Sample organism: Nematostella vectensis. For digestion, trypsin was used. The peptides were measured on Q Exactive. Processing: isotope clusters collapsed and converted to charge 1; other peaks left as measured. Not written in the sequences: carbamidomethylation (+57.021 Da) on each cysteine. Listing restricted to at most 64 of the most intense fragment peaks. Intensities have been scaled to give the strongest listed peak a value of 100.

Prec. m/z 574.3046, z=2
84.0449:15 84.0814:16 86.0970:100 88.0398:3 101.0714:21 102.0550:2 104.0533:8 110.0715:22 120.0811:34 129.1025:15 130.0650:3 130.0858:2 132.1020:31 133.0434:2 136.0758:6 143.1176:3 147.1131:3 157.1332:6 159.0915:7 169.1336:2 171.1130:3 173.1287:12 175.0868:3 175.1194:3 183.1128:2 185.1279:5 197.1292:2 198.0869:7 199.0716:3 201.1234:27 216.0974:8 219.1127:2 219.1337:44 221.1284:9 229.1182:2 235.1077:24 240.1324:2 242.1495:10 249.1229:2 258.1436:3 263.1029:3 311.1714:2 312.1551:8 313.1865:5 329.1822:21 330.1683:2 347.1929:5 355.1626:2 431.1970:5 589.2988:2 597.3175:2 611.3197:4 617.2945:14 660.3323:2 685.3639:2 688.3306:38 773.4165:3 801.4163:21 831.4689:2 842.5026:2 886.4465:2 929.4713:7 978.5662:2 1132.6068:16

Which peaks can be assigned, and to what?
[(132.1020, "y1 +L"), (219.1337, "y2 +S"), (347.1929, "y3 +Q"), (258.1436, "b2 +KE"), (617.2945, "b5 +DMI"), (688.3306, "b6 +A"), (801.4163, "b7 +I"), (929.4713, "b8 +Q"), (201.1234, "y2-H2O"), (329.1822, "y3-H2O"), (330.1683, "y3-NH3"), (240.1324, "b2-H2O"), (355.1626, "b3-H2O"), (589.2988, "a5"), (660.3323, "a6"), (773.4165, "a7"), (157.1332, "int. IA-CO"), (185.1279, "int. IA"), (198.0869, "int. QS-H2O"), (216.0974, "int. QS"), (242.1495, "int. IQ"), (313.1865, "int. AIQ"), (431.1970, "int. DMIA"), (84.0449, "imm(E-H2O)"), (84.0814, "imm(K-NH3)"), (86.0970, "imm(L/I)"), (88.0398, "imm(D)"), (101.0714, "imm(Q)"), (102.0550, "imm(E)"), (104.0533, "imm(M)")]

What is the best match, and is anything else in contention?
KEDMIAIQSL, probability 0.99

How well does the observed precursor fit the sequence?
Against the calculated m/z of 574.3050, the error is -0.7 ppm.

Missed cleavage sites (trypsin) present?
1 found, after K1.

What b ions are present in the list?
b2, b5, b6, b7 and b8.

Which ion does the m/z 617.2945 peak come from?
The peak at m/z 617.2945 belongs to b5, i.e. the first 5 residues (KEDMI), charge 1+.